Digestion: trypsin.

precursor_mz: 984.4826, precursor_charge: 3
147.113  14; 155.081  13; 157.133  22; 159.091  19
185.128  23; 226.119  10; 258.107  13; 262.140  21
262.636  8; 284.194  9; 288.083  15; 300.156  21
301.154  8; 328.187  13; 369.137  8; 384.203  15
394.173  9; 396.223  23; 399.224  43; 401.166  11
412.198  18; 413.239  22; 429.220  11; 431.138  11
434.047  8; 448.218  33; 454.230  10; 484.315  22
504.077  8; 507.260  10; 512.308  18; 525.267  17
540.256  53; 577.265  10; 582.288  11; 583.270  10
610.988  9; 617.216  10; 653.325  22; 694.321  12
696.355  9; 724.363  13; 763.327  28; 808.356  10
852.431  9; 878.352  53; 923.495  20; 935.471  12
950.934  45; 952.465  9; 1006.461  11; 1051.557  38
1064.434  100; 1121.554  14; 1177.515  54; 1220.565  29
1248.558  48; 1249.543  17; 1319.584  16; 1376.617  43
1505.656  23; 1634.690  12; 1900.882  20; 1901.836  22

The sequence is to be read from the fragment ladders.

The 3+ precursor ion, m/z 984.4826, has neutral mass 2950.426 Da.

y series, reading in from the C-terminus, initial value water plus a proton (19.018):
y1 147.113: +128.095 = K
y2 262.140: +115.027 = D
y3 448.218: +186.078 = W
y4 577.265: +129.047 = E
y5 763.327: +186.062 = E(+57.02)
y6 878.352: +115.025 = D
y7 1064.434: +186.082 = W
y8 1177.515: +113.081 = L/I
y9 1248.558: +71.043 = A
y10 1319.584: +71.026 = A
y11 1376.617: +57.033 = G
y12 1505.656: +129.039 = E
y 1900.882: +395.226 = a gap of unknown composition
Last y -> MH+ (whole peptide): 1050.55 = a gap of unknown composition

Reading the b ions from the N-terminus, with a proton (1.007) as the start:
b2 185.128: +184.121 = a gap consistent with A + L/I
b3 284.194: +99.066 = V
b4 399.224: +115.030 = D
b5 512.308: +113.084 = L/I
b 923.495: +411.187 = a gap of unknown composition
b 1051.557: +128.062 = Q

Reading, N- to C-terminus: [gap 184.121]VDL[gap 411.187]Q[gap 395.226]EGAALWDE(+57.02)EWDK (unresolved stretches are given as masses). Read L as L or I.

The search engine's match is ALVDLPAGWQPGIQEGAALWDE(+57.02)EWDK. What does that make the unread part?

AL weighs 184.121, for the gap of 184.121.
PAGW weighs 411.191, for the gap of 411.187.
PGIQ weighs 395.217, for the gap of 395.226.
The whole peptide comes to 2950.414 Da, against 2950.426 measured.

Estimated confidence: strong
Other contenders: ALVDLPAGWQPGIQEGAALWDEE(+57.02)WDK | very weak
Assignments (top candidate):
147.11 y1+
262.14 y2+
448.22 y3+
577.27 y4+
763.33 y5+
878.35 y6+
1064.43 y7+
1177.52 y8+
1248.56 y9+
1319.58 y10+
1376.62 y11+
1505.66 y12+
1900.88 y16+
950.93 y16++
1220.57 y21++
185.13 b2+
284.19 b3+
399.22 b4+
512.31 b5+
923.50 b9+
1051.56 b10+
808.36 y13-H2O++
1006.46 y17-NH3++
157.13 a2+
484.32 a5+
155.08 internal PG
226.12 internal QP
258.11 internal QE
328.19 internal LVD
396.22 internal QPGI
412.20 internal WQP
431.14 internal DE(+57.02)E
525.27 internal PGIQE
540.26 internal PAGWQ
582.29 internal PGIQEG
617.22 internal WDE(+57.02)E
159.09 imm W